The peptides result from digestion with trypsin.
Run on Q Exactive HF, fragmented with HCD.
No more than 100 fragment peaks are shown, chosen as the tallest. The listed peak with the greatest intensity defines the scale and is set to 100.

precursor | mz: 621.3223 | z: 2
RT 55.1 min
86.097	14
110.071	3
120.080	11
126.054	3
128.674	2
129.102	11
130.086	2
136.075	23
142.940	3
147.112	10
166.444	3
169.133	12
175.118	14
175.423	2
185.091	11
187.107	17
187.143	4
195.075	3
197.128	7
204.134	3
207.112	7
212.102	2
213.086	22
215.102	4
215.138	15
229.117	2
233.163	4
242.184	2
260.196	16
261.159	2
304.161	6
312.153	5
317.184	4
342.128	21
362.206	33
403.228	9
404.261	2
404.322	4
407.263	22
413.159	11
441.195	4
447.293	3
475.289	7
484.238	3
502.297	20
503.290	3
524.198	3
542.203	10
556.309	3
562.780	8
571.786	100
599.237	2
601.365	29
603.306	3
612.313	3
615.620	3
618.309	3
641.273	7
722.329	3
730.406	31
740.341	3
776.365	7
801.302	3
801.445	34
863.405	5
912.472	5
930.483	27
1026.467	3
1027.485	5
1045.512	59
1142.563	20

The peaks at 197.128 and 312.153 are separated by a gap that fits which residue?
The gap comes to 115.025. The residue that fits is aspartate (D), residue mass 115.027.

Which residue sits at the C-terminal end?
Arginine, written R.

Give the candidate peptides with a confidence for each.
VPDEAEVVVER
Probability: 99%

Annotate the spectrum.
169.13 is a2, 175.12 is y1, 185.09 is internal PD-CO, 197.13 is b2, 213.09 is internal PD, 229.12 is internal EV, 304.16 is y2, 312.15 is b3, 342.13 is internal PDE, 403.23 is y3, 441.20 is b4, 502.30 is y4, 542.20 is internal PDEAE, 562.78 is y10-H2O++, 571.79 is y10++, 601.37 is y5, 612.31 is precursor-H2O++, 641.27 is b6, 722.33 is b7-H2O, 730.41 is y6, 740.34 is b7, 801.45 is y7, 912.47 is y8-H2O, 930.48 is y8, 1045.51 is y9, 1142.56 is y10

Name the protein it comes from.
Protein-glutamine gamma-glutamyltransferase E (Tgm3, Q08189, Mus musculus), residues 578 to 588.

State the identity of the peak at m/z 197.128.
m/z 197.128 is labelled b2, which refers to the first 2 residues (VP), charge 1+.

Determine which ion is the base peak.
The peak at m/z 571.786 is the ion y10++, which here means the last 10 residues (PDEAEVVVER), charge 2+.

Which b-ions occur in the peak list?
b2, b3, b4, b6 and b7.